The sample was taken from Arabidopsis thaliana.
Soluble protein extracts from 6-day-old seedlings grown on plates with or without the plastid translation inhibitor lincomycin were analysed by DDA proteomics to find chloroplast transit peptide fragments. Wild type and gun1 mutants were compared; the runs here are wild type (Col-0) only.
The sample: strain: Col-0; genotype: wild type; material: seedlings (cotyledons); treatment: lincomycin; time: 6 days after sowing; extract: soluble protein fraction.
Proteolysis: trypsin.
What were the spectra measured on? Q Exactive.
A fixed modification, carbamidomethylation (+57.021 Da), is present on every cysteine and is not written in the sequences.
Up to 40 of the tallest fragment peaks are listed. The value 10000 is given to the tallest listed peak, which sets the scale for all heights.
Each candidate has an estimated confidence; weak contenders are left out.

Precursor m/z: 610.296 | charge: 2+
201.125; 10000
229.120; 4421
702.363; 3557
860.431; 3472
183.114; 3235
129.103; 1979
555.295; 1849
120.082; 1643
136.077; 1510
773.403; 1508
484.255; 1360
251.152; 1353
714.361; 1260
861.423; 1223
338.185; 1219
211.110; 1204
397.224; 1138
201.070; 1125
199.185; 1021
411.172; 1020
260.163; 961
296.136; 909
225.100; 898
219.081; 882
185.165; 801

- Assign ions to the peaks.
  120.082 = F immonium | 201.070 = internal MS-H2O | 201.125 = a(2) | 211.110 = b(2)-H2O | 219.081 = internal MS | 225.100 = internal SH | 229.120 = b(2) | 251.152 = internal HL | 260.163 = y(2) | 296.136 = internal ASH | 338.185 = internal SHL | 397.224 = y(3) | 484.255 = y(4) | 555.295 = y(5) | 702.363 = y(6) | 773.403 = y(7) | 860.431 = y(8)

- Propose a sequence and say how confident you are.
  - EVMSAFASHLQ - very strong

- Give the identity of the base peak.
  The peak at m/z 201.125 belongs to a(2), i.e. the first 2 residues (EV), charge 1+, minus CO.

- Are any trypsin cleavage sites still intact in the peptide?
  Missed cleavages: none.

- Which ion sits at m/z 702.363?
  The peak at m/z 702.363 comes from y(6), that is, the last 6 residues (FASHLQ), charge 1+.

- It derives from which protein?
  Nudix hydrolase 26, chloroplastic (NUDT26, Q9CAF2), residues 206 to 216; the same sequence is also encoded elsewhere (other genes: 2).